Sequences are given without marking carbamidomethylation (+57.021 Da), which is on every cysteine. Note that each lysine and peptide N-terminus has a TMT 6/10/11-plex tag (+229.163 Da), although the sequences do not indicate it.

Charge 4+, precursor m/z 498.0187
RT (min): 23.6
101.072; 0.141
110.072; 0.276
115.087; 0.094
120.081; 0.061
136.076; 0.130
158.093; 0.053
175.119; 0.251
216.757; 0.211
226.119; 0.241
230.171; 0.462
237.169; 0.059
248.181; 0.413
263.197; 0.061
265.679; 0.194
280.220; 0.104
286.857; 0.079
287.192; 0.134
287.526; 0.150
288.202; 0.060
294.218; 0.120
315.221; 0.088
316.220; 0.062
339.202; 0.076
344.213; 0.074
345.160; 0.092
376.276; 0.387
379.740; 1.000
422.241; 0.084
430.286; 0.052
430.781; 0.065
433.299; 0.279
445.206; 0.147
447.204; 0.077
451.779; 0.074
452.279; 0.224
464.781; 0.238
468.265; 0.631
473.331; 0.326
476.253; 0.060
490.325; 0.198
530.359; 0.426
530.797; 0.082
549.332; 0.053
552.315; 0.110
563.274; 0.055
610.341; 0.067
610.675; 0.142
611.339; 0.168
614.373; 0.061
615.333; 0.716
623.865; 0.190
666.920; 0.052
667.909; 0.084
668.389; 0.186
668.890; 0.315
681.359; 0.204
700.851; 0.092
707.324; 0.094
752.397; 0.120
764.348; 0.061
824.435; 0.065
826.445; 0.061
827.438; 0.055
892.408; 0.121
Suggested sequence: M(ox)ADSGGQPQLTQPGK (confidence 99%)
Chemical formula: C78[13C]8H143N21[15N]2O28S
Theoretical neutral mass: 1988.0403 Da
Protein match: Protein NDRG2 (Ndrg2, Q8VBU2)
Residues: 288-302
Protein's organism: Rattus norvegicus
Order not shown by the fragments: M1-D3, S4-G5, P8-Q12
Explained peaks:
101.072; 0.141 (immonium Q)
110.072; 0.276 (?)
115.087; 0.094 (?)
120.081; 0.061 (?)
136.076; 0.130 (?)
158.093; 0.053 (?)
175.119; 0.251 (?)
216.757; 0.211 (?)
226.119; 0.241 (?)
230.171; 0.462 (intact tag)
237.169; 0.059 (?)
248.181; 0.413 (?)
263.197; 0.061 (?)
265.679; 0.194 (y3^2)
280.220; 0.104 (?)
286.857; 0.079 (?)
287.192; 0.134 (?)
287.526; 0.150 (?)
288.202; 0.060 (?)
294.218; 0.120 (?)
315.221; 0.088 (?)
316.220; 0.062 (?)
339.202; 0.076 (?)
344.213; 0.074 (?)
345.160; 0.092 (?)
376.276; 0.387 (y1)
379.740; 1.000 (?)
422.241; 0.084 (?)
430.286; 0.052 (?)
430.781; 0.065 (?)
433.299; 0.279 (y2)
445.206; 0.147 (?)
447.204; 0.077 (?)
451.779; 0.074 (?)
452.279; 0.224 (?)
464.781; 0.238 (?)
468.265; 0.631 (?)
473.331; 0.326 (?)
476.253; 0.060 (?)
490.325; 0.198 (?)
530.359; 0.426 (y3)
530.797; 0.082 (?)
549.332; 0.053 (y8^2)
552.315; 0.110 (?)
563.274; 0.055 (b3)
610.341; 0.067 (?)
610.675; 0.142 (?)
611.339; 0.168 (?)
614.373; 0.061 (?)
615.333; 0.716 (?)
623.865; 0.190 (?)
666.920; 0.052 (?)
667.909; 0.084 (?)
668.389; 0.186 (?)
668.890; 0.315 (?)
681.359; 0.204 (?)
700.851; 0.092 (?)
707.324; 0.094 (b5)
752.397; 0.120 (?)
764.348; 0.061 (b6)
824.435; 0.065 (?)
826.445; 0.061 (?)
827.438; 0.055 (?)
892.408; 0.121 (b7)

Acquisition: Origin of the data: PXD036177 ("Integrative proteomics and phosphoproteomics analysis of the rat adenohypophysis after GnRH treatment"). Species: Rattus norvegicus. Conditions of this sample: material: adenohypophysis; multiplexed conditions: negative control and GnRH (gonadorelin) treated. Digestion enzyme: trypsin. The fragmentation method was HCD, and the measurements were made on Q Exactive HF.